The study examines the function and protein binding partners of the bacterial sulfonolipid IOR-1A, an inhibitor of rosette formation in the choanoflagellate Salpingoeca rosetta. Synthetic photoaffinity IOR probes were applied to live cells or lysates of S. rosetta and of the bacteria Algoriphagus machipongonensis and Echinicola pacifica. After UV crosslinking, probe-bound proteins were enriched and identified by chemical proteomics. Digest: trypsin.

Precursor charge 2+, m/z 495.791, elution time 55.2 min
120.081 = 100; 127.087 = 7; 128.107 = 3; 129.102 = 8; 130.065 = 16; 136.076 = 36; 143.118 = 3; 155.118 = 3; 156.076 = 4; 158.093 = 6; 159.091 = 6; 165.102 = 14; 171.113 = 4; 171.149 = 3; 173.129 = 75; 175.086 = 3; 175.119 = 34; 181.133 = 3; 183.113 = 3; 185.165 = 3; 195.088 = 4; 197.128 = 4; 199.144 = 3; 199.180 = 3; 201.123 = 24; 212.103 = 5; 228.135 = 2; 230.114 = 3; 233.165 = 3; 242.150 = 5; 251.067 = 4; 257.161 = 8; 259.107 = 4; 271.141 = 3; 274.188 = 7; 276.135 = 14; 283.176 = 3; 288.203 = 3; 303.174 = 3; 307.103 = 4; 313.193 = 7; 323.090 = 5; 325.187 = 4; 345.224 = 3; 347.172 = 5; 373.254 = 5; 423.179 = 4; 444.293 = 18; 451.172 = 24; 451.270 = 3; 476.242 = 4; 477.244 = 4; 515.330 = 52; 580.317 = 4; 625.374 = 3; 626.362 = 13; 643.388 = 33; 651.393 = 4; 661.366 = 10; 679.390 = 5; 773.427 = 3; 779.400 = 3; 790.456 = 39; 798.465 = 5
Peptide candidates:
* SLFQAAVVR 0.99
Modified residues: none
Elemental formula: C45H75N13O12
Cleavages seen: 7 of 8
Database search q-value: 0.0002
Protein match: Uncharacterized protein (PTSG_05554, F2UBJ3)
Location: 762-770
Protein's organism: Salpingoeca rosetta
Precursor neutral mass: 989.567 Da
Labelled peaks: [(120.081, "F immonium"), (143.118, "int. AV-CO"), (158.093, "y1-NH3"), (171.113, "int. AV"), (171.149, "int. VV-CO"), (173.129, "a2"), (175.119, "y1"), (183.113, "b2-H2O"), (199.144, "int. VV"), (201.123, "b2"), (242.150, "int. AAV"), (257.161, "y2-NH3"), (271.141, "int. QAA"), (274.188, "y2"), (276.135, "int. FQ"), (347.172, "int. FQA"), (373.254, "y3"), (444.293, "y4"), (515.330, "y5"), (626.362, "y6-NH3"), (643.388, "y6"), (773.427, "y7-NH3"), (790.456, "y7")]